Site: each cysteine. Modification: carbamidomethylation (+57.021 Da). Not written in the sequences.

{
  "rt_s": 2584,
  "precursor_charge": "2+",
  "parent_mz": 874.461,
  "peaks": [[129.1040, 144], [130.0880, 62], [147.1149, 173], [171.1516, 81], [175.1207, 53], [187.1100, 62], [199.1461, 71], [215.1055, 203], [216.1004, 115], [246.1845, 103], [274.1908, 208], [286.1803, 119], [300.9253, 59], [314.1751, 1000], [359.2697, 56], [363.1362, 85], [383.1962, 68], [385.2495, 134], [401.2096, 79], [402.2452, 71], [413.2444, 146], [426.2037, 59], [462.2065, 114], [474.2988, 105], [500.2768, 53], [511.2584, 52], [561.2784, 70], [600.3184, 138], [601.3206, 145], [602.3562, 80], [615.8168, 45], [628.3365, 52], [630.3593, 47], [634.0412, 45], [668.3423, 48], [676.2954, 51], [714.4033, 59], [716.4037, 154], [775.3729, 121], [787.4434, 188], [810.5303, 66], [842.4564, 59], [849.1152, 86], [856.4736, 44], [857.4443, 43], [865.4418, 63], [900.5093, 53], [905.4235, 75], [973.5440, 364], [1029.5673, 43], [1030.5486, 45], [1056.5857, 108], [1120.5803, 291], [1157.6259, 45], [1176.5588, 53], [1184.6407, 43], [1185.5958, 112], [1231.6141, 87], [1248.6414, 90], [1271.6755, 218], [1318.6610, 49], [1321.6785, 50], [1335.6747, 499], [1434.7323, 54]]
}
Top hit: VDVVSQM(ox)VSANQDLVK (0.99)
Modifications: oxidation on M7; Molecular formula: C73H126N20O27S; Backbone bonds with an ion: 13 of 15; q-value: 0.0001; Residues whose order the peaks leave open: V1-D2, V8-S9
Assignments:
| m/z | ion |
|---|---|
| 147.11 | y1 +K |
| 246.18 | y2 +V |
| 359.27 | y3 +L |
| 474.30 | y4 +D |
| 602.36 | y5 +Q |
| 716.40 | y6 +N |
| 787.44 | y7 +A |
| 973.54 | y9 +VS |
| 1120.58 | y10 +M(ox) |
| 1248.64 | y11 +Q |
| 1335.67 | y12 +S |
| 668.34 | y12++ |
| 1434.73 | y13 +V |
| 215.11 | b2 +VD |
| 314.18 | b3 +V |
| 413.24 | b4 +V |
| 500.28 | b5 +S |
| 628.34 | b6 +Q |
| 775.37 | b7 +M(ox) |
| 129.10 | y1-H2O |
| 130.09 | y1-NH3 |
| 857.44 | y8-NH3 |
| 1056.59 | y10-CH4SO |
| 1184.64 | y11-CH4SO |
| 1231.61 | y11-NH3 |
| 615.82 | y11-H2O++ |
| 1271.68 | y12-CH4SO |
| 187.11 | a2 |
| 286.18 | a3 |
| 385.25 | a4 |
| 842.46 | parent-CH4SO++ |
| 171.15 | VV-CO internal |
| 199.15 | VV internal |
| 216.10 | SQ internal |
| 363.14 | SQM(ox) internal |
| 401.21 | DVVS internal |
| 462.21 | VSQM(ox) internal |

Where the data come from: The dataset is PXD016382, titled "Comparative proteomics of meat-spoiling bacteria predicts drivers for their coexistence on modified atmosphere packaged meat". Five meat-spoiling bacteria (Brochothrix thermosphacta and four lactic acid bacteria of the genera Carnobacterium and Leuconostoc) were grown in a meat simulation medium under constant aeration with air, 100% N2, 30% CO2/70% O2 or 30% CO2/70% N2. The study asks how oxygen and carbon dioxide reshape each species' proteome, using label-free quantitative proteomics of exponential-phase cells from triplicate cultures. The sample: material: bacterial cells; medium: meat simulation medium; time: exponential growth phase. The sample was digested using trypsin. Spectra from Q Exactive HF-X, fragmentation method HCD.